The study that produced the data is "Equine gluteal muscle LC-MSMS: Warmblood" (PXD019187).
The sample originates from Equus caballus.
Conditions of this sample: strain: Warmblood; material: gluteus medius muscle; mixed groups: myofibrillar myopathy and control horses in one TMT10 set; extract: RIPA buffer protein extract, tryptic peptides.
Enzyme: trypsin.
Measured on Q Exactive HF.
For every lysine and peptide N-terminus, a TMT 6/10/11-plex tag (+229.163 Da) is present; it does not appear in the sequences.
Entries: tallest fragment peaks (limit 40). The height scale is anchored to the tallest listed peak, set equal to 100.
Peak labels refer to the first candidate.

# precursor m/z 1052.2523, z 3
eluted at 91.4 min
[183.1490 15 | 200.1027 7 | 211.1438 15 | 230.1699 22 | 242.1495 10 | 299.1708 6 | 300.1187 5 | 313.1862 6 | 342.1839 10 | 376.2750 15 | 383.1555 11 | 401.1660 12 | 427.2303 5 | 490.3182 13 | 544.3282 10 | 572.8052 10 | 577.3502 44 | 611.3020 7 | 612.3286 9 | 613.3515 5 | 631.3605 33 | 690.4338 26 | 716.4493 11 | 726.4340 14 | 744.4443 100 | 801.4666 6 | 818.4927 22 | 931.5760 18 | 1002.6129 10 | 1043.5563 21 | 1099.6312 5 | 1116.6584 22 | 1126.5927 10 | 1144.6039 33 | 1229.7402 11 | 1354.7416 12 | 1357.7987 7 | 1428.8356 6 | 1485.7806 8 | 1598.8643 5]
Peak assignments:
y1 +K: 376.2750
y2 +N: 490.3182
y3 +S: 577.3502
y4 +I: 690.4338
y5 +Q: 818.4927
y6 +L: 931.5760
y7 +A: 1002.6129
y8 +N: 1116.6584
y9 +I: 1229.7402
y10 +Q: 1357.7987
y11 +A: 1428.8356
b3 +TNV: 544.3282
b4 +S: 631.3605
b5 +I: 744.4443
b8 +PSD: 1043.5563
b9 +T: 1144.6039
b11 +PI: 1354.7416
b12 +M: 1485.7806
b13 +L: 1598.8643
y5-NH3: 801.4666
y8-NH3: 1099.6312
b4-H2O: 613.3515
b5-H2O: 726.4340
b9-H2O: 1126.5927
a5: 716.4493
int. IP-CO: 183.1490
int. QA: 200.1027
int. IP: 211.1438
int. LQ: 242.1495
int. INA: 299.1708
int. PSD: 300.1187
int. LQA: 313.1862
int. PIM: 342.1839
int. PSDT: 401.1660
int. AQIN: 427.2303
int. PSDTPI: 611.3020
tag ion: 230.1699
Call: TNVSIPSDTPIMLQAQINALQISNK
Estimated probability: 0.99
Modifications: only the fixed ones
Error: -3.9 ppm
Explained intensity: 95%
Taxon: Equus caballus